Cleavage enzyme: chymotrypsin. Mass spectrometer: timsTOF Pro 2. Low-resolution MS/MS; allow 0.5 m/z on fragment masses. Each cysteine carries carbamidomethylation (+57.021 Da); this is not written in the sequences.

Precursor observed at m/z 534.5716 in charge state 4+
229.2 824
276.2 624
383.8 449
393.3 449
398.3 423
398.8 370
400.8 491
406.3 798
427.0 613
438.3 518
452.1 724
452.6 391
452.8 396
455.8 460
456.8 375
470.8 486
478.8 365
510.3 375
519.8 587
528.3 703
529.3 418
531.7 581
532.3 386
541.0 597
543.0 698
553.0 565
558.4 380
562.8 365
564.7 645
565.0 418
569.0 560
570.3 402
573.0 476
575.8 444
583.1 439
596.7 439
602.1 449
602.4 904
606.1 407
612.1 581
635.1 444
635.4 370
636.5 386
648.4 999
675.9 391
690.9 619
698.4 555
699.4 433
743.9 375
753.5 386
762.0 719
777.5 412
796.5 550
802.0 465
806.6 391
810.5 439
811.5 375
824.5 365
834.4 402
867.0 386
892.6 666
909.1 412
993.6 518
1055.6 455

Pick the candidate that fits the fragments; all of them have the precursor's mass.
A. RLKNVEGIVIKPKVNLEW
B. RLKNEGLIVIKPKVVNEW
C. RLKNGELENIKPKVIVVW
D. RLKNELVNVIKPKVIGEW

Answer: C, RLKNGELENIKPKVIVVW.

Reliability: confident, 99%
Fragment assignments:
398.3	b3+
648.4	b11++
698.4	b6+
810.5	b14++
867.0	b15++